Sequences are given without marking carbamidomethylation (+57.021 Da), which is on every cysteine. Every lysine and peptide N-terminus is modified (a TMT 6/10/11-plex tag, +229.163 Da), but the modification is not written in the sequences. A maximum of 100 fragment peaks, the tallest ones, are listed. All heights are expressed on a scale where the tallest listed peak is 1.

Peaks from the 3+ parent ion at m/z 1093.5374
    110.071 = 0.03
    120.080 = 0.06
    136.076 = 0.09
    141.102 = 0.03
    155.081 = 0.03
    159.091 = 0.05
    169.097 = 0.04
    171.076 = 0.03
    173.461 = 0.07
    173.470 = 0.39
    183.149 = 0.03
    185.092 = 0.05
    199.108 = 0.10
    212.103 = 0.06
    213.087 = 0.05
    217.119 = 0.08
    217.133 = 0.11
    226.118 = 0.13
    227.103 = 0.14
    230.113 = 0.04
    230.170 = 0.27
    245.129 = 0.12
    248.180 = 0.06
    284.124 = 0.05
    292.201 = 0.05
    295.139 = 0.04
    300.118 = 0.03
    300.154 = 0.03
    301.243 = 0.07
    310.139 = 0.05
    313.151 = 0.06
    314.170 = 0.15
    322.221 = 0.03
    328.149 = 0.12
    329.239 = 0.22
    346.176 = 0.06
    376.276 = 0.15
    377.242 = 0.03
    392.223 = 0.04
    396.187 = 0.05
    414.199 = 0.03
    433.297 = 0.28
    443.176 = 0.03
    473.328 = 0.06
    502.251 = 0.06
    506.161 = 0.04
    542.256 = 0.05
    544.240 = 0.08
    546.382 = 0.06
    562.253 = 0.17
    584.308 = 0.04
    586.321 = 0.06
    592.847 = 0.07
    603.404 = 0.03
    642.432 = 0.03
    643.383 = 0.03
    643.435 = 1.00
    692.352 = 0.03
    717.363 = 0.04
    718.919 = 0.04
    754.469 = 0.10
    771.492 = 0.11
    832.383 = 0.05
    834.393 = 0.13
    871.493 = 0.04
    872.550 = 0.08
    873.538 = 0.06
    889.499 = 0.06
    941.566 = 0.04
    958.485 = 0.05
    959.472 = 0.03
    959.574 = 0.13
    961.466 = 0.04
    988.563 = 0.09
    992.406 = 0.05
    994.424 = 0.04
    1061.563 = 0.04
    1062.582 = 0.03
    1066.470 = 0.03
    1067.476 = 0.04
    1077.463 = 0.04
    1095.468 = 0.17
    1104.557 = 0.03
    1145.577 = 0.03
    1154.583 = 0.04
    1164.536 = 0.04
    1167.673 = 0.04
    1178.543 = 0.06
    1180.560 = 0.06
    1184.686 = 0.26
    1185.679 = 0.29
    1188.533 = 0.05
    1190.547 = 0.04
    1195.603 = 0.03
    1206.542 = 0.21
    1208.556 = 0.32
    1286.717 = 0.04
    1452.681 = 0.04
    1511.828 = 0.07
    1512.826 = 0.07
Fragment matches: {"376.276": "y1", "433.297": "y2", "546.382": "y3", "643.435": "y4", "322.221": "y4 2+", "771.492": "y5", "959.574": "y7", "1184.686": "y9", "592.847": "y9 2+", "1511.828": "y12", "329.239": "b1", "586.321": "b3", "717.363": "b4", "832.383": "b5", "1206.542": "b8", "754.469": "y5-NH3", "941.566": "y7-H2O", "1188.533": "b8-H2O", "301.243": "a1", "295.139": "int(PQS-H2O)", "310.139": "int(PET-H2O)", "313.151": "int(PQS)", "328.149": "int(PET)", "346.176": "int(PFT)", "414.199": "int(TPQS)", "443.176": "int(TDPE)", "542.256": "int(PQSTQ)", "562.253": "int(PFTTD)", "120.080": "F immonium", "230.170": "tag ion", "1512.826": "y12 isotope"}
Candidates:
  VPCMN[Deamidated]CTLPFTTDPETPQSTQPLGK (99%)
Error: -5.2 ppm
Bonds covered: 13 of 24
From protein: Carboxypeptidase (CTHT_0061740, G0SFE3)
Position in protein: 524-548

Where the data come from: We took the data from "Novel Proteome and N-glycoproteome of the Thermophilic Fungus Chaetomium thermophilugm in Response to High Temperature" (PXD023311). Organism(s): Thermochaetoides thermophila. Conditions of this sample: strain: CGMCC 3.17990; material: mycelium; medium: CCM medium; time: 3 days growth; temperature: 30, 50 and 55 °C mixed in one TMT set; fraction: 1. Proteins were digested with trypsin. MS2 spectra: HCD, acquired on Q Exactive Plus.